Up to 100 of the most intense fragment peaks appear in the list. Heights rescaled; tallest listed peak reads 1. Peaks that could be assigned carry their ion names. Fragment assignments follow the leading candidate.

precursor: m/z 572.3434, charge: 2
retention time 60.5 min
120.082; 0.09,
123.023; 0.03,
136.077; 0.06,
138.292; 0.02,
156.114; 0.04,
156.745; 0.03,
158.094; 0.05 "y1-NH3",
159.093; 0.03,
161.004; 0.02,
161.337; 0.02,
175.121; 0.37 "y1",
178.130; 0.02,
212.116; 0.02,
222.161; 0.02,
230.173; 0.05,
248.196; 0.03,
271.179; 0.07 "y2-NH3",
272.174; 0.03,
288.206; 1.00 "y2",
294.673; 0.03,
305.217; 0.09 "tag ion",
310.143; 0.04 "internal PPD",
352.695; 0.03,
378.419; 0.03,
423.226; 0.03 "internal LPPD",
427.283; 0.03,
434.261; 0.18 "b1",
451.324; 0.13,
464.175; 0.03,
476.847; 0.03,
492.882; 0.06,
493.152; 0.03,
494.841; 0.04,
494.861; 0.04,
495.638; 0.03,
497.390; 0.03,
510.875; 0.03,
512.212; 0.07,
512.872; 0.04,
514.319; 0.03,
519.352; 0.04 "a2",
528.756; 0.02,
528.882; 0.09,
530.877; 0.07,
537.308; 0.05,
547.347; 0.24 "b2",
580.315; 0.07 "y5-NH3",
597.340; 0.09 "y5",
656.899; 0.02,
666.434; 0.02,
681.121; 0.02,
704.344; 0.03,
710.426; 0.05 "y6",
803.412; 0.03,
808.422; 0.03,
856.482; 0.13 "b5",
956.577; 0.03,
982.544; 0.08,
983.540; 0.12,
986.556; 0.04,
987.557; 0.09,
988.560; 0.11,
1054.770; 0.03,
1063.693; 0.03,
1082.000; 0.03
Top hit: [TMTpro]-ELPPDIR
Confidence: more likely than not
Could also be: n/a
Measured neutral mass: 1142.672 Da

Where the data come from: Source species: Mus musculus. The study examines how protein solubility changes in mouse neocortex during aging, profiling the insoluble proteome (insolubilome) as a readout of proteostasis. Neocortex tissue fractions from mice of different ages were labelled with 18-plex TMT, pooled and fractionated, so every run contains all conditions. Sample details: run type: fraction series; material: neocortex; fraction: basic pH fraction 42. Peptides were generated by digestion with trypsin. The instrument was Orbitrap Exploris 480, and the fragmentation method was HCD.